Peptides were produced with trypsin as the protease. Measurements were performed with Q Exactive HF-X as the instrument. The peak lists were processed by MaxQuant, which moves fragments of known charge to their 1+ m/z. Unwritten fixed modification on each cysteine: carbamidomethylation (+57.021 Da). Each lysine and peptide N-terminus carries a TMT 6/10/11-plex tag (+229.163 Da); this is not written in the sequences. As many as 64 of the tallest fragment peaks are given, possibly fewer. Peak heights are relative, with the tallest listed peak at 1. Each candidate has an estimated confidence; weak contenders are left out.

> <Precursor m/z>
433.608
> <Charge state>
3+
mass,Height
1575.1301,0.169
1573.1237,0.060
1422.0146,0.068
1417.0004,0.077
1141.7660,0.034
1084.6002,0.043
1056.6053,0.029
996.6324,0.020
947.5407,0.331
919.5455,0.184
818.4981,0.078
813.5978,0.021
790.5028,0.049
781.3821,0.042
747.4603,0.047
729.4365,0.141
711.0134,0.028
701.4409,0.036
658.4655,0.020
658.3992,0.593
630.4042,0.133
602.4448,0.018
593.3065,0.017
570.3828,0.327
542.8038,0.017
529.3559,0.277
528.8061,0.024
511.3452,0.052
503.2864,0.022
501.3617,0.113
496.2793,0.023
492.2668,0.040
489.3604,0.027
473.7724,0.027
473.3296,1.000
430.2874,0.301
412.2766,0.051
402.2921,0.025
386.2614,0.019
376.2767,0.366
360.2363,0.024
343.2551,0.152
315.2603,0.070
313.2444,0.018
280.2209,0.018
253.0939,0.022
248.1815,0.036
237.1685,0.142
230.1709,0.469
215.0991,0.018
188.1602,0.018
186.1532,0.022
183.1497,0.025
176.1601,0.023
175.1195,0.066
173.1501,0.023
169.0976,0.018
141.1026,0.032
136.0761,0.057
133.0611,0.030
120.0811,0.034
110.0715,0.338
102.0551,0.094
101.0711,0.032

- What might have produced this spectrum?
  1) LSVEAPPK - 99%

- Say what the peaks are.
  102.0551 imm(E), 141.1026 int(AP-CO), 169.0976 int(AP), 230.1709 cleaved tag, 237.1685 y2++, 315.2603 a1, 343.2551 b1, 376.2767 y1, 402.2921 a2, 412.2766 b2-H2O, 430.2874 b2, 473.3296 y2, 501.3617 a3, 511.3452 b3-H2O, 529.3559 b3, 570.3828 y3, 630.4042 a4, 658.3992 b4, 701.4409 a5, 729.4365 b5

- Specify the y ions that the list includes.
  y1, y2 and y3.

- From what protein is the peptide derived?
  IST1 homolog (IST1, P53990), residues 152 to 159.

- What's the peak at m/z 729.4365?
  Peak m/z 729.4365 -> b5: the first 5 residues (LSVEA), charge 1+.